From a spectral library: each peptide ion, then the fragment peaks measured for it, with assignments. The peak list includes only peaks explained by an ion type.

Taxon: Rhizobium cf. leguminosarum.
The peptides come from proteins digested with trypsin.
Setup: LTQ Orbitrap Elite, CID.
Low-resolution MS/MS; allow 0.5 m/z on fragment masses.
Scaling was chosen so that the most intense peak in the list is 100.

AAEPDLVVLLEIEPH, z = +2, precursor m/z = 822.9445
[
252.92	18 y2
363.93	26 y3-H2O
381.99	26 y3
495.06	17 y4
597.17	20 b6
606.11	15 y5-H2O
624.15	87 y5
625.10	20 y5 13C
687.20	100 y12^2
696.12	56 b7
697.26	14 b7 13C
737.17	58 y6
738.14	17 y6 13C
751.77	21 y13^2
795.20	44 b8
796.25	12 b8 13C
850.34	57 y7
851.18	22 y7 13C
908.35	41 b9
909.38	19 b9 13C
949.36	86 y8
950.35	44 y8 13C
993.37	9 a10
1021.36	71 b10
1022.44	29 b10 13C
1048.51	32 y9
1150.46	31 b11
1151.39	16 b11 13C
1161.55	15 y10
1263.59	51 b12
1264.48	41 b12 13C
1373.57	48 y12
1392.49	18 b13
]
Confidence: 0.99

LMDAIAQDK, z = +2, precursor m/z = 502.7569
[
216.97	17 a2
244.98	15 b2
360.03	8 b3
390.02	6 y3
431.09	10 b4
446.13	5 y8^2
461.10	27 y4
493.61	100 precursor-H2O^2
516.18	5 a5
544.17	11 b5
574.17	18 y5
615.23	5 b6
645.27	10 y6
646.28	5 y6 13C
760.27	96 y7
761.27	35 y7 13C
891.27	8 y8
]
Confidence: 0.99

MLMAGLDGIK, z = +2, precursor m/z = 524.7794
[
216.86	36 a2
244.87	37 b2
316.99	4 y3
376.00	16 b3
377.00	4 b3 13C
402.46	9 y8^2
418.99	4 a4
432.01	5 y4
447.02	14 b4
448.00	4 b4 13C
515.62	13 precursor-H2O^2
545.18	5 y5
602.17	38 y6
603.16	12 y6 13C
673.19	42 y7
674.19	19 y7 13C
732.12	5 b7
804.27	100 y8
805.20	49 y8 13C
917.36	10 y9
918.35	4 y9 13C
]
Confidence: 0.99

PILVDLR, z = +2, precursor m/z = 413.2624
[
182.91	26 a2
210.83	21 b2
287.99	100 y2
308.00	2 y5^2
324.01	12 b3
385.00	2 y3-H2O
403.03	3 y3
423.01	3 b4
502.17	22 y4
538.17	69 b5
539.11	14 b5 13C
615.21	77 y5
616.28	24 y5 13C
728.21	4 y6
729.37	3 y6 13C
]
Confidence: 0.95

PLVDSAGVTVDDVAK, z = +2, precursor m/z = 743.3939
[
309.98	15 b3
425.09	41 b4
426.11	6 b4 13C
432.11	14 y4
512.19	13 b5
529.09	7 y5-H2O
530.16	15 y5-NH3
547.10	17 y5
565.18	12 b6-H2O
583.19	30 b6
638.21	7 y13^2
640.10	13 b7
646.28	9 y6
721.35	8 b8-H2O
734.20	17 precursor-H2O^2
747.28	21 y7
840.35	8 b9
846.35	19 y8
847.46	8 y8 13C
903.37	100 y9
904.32	33 y9 13C
939.39	6 b10
956.43	15 y10-H2O
974.37	41 y10
975.39	11 y10 13C
1054.40	9 b11
1061.43	37 y11
1062.45	20 y11 13C
1169.46	9 b12
1176.46	52 y12
1177.49	25 y12 13C
1275.55	74 y13
1276.54	41 y13 13C
1311.55	7 a14
1388.55	6 y14
]
Confidence: 0.99